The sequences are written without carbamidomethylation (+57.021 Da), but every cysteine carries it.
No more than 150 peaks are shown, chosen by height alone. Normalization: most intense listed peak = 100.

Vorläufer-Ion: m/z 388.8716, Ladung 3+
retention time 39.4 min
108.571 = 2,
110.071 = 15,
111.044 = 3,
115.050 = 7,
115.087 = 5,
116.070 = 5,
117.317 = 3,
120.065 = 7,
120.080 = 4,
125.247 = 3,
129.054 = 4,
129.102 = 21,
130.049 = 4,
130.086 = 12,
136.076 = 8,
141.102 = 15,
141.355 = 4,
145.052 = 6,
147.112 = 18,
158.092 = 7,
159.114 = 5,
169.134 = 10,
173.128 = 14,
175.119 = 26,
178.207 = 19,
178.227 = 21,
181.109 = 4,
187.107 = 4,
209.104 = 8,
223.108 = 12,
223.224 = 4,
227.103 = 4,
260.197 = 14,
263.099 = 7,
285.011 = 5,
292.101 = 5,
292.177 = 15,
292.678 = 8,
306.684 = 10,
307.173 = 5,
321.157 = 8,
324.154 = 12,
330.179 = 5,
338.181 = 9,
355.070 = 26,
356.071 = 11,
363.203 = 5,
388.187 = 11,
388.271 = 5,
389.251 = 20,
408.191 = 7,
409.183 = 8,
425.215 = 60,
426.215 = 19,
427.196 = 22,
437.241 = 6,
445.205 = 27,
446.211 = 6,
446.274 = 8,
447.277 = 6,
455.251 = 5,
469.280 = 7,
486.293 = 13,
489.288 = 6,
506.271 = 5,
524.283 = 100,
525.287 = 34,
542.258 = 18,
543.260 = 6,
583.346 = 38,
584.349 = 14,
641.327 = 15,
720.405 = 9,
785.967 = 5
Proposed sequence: K(gg)SDPVVSYR - 0.99
Modifications: a diglycine remnant of ubiquitin on K1; Molecular formula: C50H81N15O17; Calculated mass: 1163.5935 Da; Matched intensity: 45%; Bonds covered: 7 of 8; Precursor neutral mass: 1163.593 Da; Order not fixed by the main ion series: K1-S2
Assignments:
175.119 → y1
338.181 → y2
425.215 → y3
524.283 → y4
720.405 → y6
330.179 → b2
445.205 → b3
223.108 → b3++
542.258 → b4
641.327 → b5
158.092 → y1-NH3
321.157 → y2-NH3
408.191 → y3-NH3
506.271 → y4-H2O
427.196 → b3-H2O
159.114 → int VS-CO
187.107 → int VS
136.076 → immonium Y
426.215 → y3 iso1
446.211 → b3 iso1
525.287 → y4 iso1
543.260 → b4 iso1

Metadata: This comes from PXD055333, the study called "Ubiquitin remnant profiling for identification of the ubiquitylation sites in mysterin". This sample is of Homo sapiens origin. Sample details: strain: HEK293T; material: cells; extract: K-ε-GG ubiquitin remnant peptide enrichment. The peptides result from digestion with trypsin. Run on Orbitrap Fusion Lumos, fragmented with HCD.